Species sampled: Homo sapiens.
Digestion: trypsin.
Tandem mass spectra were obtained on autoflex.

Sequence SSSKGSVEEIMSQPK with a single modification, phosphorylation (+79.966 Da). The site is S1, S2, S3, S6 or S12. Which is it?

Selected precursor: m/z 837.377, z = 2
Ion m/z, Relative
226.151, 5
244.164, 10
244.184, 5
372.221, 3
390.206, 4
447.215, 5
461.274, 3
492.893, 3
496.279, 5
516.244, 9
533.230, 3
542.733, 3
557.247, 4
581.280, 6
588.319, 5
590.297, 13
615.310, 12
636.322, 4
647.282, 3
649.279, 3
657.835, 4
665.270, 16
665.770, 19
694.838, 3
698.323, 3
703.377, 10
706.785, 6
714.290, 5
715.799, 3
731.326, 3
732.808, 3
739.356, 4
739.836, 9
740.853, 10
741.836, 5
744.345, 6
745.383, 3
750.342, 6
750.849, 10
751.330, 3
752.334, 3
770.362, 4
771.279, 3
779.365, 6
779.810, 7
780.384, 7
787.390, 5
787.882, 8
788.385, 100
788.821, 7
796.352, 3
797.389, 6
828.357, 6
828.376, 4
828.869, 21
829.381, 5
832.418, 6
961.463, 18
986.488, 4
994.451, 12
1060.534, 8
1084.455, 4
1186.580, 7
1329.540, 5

With the modification on S6 there is a fit to b4 at 390.206 and b5 at 447.215; with it on S3 there is not. On the basis of b4 at 390.206, b5 at 447.215 and y13^2 at 750.342, the site that fits is S6, not S2. Fits S6, not S1: b4 at 390.206, b5 at 447.215 and y13^2 at 750.342. Localized to S6: SSSKGS[+79.9663]VEEIMSQPK.

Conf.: firm
Explained peaks:
* 244.164 = y2
* 372.221 = y3
* 590.297 = y5
* 703.377 = y6
* 832.418 = y7
* 961.463 = y8
* 1060.534 = y9
* 750.342 = y13^2
* 390.206 = b4
* 447.215 = b5
* 1084.455 = b10
* 542.733 = b10^2
* 715.799 = b13^2
* 1186.580 = y11-H3PO4
* 657.835 = y12-H3PO4^2
* 698.323 = y12-NH3^2
* 741.836 = y13-NH3^2
* 516.244 = b6-H3PO4
* 615.310 = b7-H3PO4
* 744.345 = b8-H3PO4
* 986.488 = b10-H3PO4
* 706.785 = b13-H2O^2
* 788.385 = precursor-H3PO4^2
* 828.376 = precursor-H2O^2
* 828.869 = precursor-NH3^2
* 750.849 = y13^2+i